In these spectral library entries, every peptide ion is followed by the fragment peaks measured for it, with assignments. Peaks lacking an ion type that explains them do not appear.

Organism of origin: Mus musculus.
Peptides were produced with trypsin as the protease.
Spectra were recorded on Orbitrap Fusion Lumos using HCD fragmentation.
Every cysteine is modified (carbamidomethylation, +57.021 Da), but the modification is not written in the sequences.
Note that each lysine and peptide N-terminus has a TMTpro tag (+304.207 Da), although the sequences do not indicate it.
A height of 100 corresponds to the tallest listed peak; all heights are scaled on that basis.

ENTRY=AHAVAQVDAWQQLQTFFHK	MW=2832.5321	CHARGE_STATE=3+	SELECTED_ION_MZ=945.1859
- 101.071 (10) imm. Q
- 110.071 (20) imm. H
- 120.081 (9) imm. F
- 159.092 (25) imm. W
- 200.103 (8) internal AQ
- 242.150 (8) internal QL
- 257.125 (11) internal QQ
- 257.159 (22) b2 2+
- 292.678 (35) b3 2+
- 294.693 (23) y2 2+
- 305.215 (30) cleaved tag
- 315.146 (9) internal WQ
- 342.211 (20) b4 2+
- 348.257 (9) a1
- 370.209 (10) internal QQL
- 376.252 (46) b1
- 377.731 (37) b5 2+
- 441.760 (65) b6 2+
- 451.321 (100) y1
- 485.316 (12) a2
- 491.294 (27) b7 2+
- 492.287 (7) y5 2+
- 513.311 (44) b2
- 540.294 (7) b8-NH3 2+
- 548.808 (94) b8 2+
- 556.356 (8) a3
- 588.379 (75) y2
- 655.423 (9) a4
- 668.375 (6) y8-NH3 2+
- 677.369 (16) b10 2+
- 683.417 (67) b4
- 735.448 (47) y3
- 741.395 (21) b11 2+
- 754.455 (42) b5
- 805.426 (16) b12 2+
- 882.515 (67) b6
- 981.584 (17) b7
- 983.565 (37) y5
- 1094.600 (16) y6-NH3
- 1096.607 (38) b8
- 1111.630 (12) y6
- 1167.645 (31) b9
- 1224.700 (12) y7
- 1335.740 (7) y8-NH3
Confidence: very strong, 98%

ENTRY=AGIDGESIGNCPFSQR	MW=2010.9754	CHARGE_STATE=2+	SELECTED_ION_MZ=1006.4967
- 158.092 (5) y1-NH3
- 175.119 (18) y1
- 216.098 (4) internal SQ
- 217.134 (7) internal PF-CO
- 245.130 (3) internal PF
- 303.178 (4) y2
- 305.215 (14) cleaved tag
- 332.161 (4) internal PFS
- 348.256 (21) a1
- 373.183 (8) y3-NH3
- 376.252 (24) b1
- 390.211 (6) y3
- 405.160 (7) internal CPF
- 433.273 (20) b2
- 518.363 (5) a3
- 546.359 (8) b3
- 617.306 (19) y5-NH3
- 634.333 (22) y5
- 661.386 (34) b4
- 718.410 (4) b5
- 777.334 (5) y6-NH3
- 794.361 (10) y6
- 819.448 (4) a6
- 847.450 (16) b6
- 891.375 (4) y7-NH3
- 908.402 (5) y7
- 916.474 (8) b7-H2O
- 934.482 (11) b7
- 965.426 (23) y8
- 1078.506 (12) y9
- 1104.593 (3) b9
- 1165.543 (29) y10
- 1333.595 (6) y12-H2O
- 1334.578 (7) y12-NH3
- 1351.607 (100) y12
- 1378.657 (5) b11
- 1466.633 (9) y13
- 1636.748 (15) y15
Confidence: very strong, 99%

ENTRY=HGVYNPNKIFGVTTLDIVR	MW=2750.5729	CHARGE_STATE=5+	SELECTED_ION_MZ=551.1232
- 110.071 (26) imm. H
- 120.081 (30) imm. F
- 175.119 (31) y1
- 201.124 (14) internal VT
- 212.103 (10) internal NP
- 229.119 (12) internal LD
- 257.161 (13) y2-NH3
- 274.188 (15) y2
- 305.215 (29) cleaved tag
- 330.167 (6) internal TLD
- 381.217 (19) b4 2+
- 387.272 (54) y3
- 429.726 (9) b5-NH3 2+
- 438.239 (71) b5 2+
- 502.299 (100) y4
- 506.962 (80) b8 3+
- 543.787 (8) b7 2+
- 544.657 (43) b9 3+
- 593.680 (15) b10 3+
- 612.687 (49) b11 3+
- 615.384 (51) y5
- 644.409 (9) internal PNK
- 645.709 (18) b12 3+
- 716.432 (42) y6
- 817.479 (28) y7
- 875.471 (6) b5
- 973.571 (11) y9
- 1120.640 (9) y10
Confidence: very strong, 99%